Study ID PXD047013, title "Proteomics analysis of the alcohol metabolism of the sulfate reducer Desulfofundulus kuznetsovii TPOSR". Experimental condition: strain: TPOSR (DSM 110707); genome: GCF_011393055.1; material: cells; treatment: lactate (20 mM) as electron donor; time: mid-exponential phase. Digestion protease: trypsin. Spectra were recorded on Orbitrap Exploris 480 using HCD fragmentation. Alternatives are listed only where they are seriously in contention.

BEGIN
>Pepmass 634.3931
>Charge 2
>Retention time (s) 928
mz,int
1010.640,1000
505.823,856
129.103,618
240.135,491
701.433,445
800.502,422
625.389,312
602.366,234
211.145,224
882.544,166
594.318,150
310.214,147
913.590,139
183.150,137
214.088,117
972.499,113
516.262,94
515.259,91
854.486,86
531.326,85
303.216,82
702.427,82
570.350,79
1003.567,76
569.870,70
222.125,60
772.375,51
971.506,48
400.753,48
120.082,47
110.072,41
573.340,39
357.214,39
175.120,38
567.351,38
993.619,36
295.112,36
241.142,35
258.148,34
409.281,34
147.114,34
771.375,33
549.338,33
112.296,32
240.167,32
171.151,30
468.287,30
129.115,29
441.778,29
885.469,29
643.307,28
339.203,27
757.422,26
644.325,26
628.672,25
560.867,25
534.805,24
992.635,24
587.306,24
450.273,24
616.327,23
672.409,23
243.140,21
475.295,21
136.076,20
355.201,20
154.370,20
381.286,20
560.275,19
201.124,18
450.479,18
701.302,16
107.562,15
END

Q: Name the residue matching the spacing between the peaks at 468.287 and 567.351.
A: A residue mass of 99.068, that of valine (V), matches the observed gap of 99.064.

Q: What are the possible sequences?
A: EKPLVVALDRK (99%)

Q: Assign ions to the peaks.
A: 129.10 y1-H2O | 129.12 R immonium | 147.11 y1 | 183.15 int. PL-CO | 211.15 int. PL | 240.14 b2-H2O | 258.15 b2 | 303.22 y2 | 310.21 int. PLV | 355.20 b3 | 400.75 y7 2+ | 409.28 int. PLVV | 450.27 b4-H2O | 468.29 b4 | 505.82 y9 2+ | 531.33 y4 | 549.34 b5-H2O | 560.87 y10-H2O 2+ | 567.35 b5 | 569.87 y10 2+ | 602.37 y5 | 625.39 precursor-H2O 2+ | 701.43 y6 | 800.50 y7 | 913.59 y8 | 992.64 y9-H2O | 993.62 y9-NH3 | 1010.64 y9

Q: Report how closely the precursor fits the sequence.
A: Calculated m/z 634.3903 implies an error of +4.5 ppm.

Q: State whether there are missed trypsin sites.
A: The count is 1, after R10.